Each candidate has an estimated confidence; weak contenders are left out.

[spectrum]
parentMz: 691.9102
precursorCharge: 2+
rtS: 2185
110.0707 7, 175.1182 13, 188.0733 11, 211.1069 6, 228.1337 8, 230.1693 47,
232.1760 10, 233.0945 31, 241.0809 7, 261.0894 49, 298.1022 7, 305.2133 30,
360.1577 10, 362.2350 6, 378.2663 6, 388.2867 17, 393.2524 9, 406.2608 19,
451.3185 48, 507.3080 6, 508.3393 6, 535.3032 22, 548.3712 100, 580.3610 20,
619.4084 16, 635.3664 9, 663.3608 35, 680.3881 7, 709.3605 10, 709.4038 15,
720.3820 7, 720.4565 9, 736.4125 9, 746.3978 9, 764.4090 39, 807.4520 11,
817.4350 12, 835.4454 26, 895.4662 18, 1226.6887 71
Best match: (tmtpro)-TEQTAPK(tmtpro)
Confidence: confident, 99%
Other possibilities: nothing close
Calculated mass: 1381.8062 Da; Error: -0.3 ppm; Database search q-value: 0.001; Protein match: Protein disulfide-isomerase (P4hb, P09103); Precursor neutral mass: 1381.806 Da
Explained peaks: 548.3712 = y2 | 451.3185 = y1 | 764.4090 = b4 | 663.3608 = b3 | 305.2133 = intact tag | 835.4454 = b5 | 535.3032 = b2 | 406.2608 = b1 | 619.4084 = y3 | 817.4350 = b5-18 | 807.4520 = a5 | 720.4565 = y4 | 746.3978 = b4-18 | 736.4125 = a4 | 635.3664 = a3 | 378.2663 = a1 | 507.3080 = a2

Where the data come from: Material from Mus musculus was analysed. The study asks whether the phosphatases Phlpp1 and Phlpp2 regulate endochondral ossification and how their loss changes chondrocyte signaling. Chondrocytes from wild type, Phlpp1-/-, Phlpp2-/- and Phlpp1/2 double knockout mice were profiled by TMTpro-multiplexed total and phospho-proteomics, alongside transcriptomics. Recorded for this sample: material: chondrocytes; extract: total protein (unenriched); fraction: 12. Proteins were digested with trypsin. Data acquired on Orbitrap Fusion Lumos.